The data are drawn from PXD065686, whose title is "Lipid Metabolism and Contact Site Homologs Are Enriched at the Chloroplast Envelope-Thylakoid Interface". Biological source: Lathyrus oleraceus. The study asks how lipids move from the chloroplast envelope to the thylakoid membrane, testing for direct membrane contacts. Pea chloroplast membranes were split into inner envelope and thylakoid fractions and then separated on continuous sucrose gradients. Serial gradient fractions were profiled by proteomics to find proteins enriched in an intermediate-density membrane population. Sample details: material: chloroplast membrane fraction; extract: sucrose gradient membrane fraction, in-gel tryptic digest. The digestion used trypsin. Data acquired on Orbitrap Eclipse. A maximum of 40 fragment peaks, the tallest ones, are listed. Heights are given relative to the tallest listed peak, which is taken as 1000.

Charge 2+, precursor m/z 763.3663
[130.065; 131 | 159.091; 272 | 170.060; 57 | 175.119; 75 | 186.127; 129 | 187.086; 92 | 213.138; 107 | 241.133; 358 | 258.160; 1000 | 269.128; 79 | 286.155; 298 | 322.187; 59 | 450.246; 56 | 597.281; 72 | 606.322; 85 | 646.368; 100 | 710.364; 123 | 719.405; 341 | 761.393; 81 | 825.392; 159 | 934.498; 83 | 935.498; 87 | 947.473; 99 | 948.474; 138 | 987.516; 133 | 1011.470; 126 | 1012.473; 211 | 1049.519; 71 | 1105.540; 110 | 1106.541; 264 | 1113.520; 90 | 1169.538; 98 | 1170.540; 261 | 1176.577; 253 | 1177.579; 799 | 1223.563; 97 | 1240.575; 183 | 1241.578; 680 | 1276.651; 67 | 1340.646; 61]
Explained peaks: 258.160 a2, 286.155 b2, 159.091 Imm-W, 1176.577 y10-64, 1240.575 y10, 825.392 y6, 1011.470 y7, 710.364 y5, 1105.540 y9-64, 646.368 y5-64, 947.473 y7-64, 1169.538 y9, 761.393 y6-64, 175.119 y1, 597.281 y4, 322.187 y2, 450.246 y3
Interpretation: WVAGTWDLM(+15.99)QFR
Reliability: firm, 99%
Mods: oxidation on M9
Monoisotopic mass: 1524.7184 Da
Precursor mass error: -0.2 ppm
From protein: Uncharacterized protein (KIW84_042323, A0A9D4XFB2)
Taxon: Pisum sativum
Measured neutral mass: 1524.718 Da
Residues whose order the peaks leave open: W1-V2, G4-T5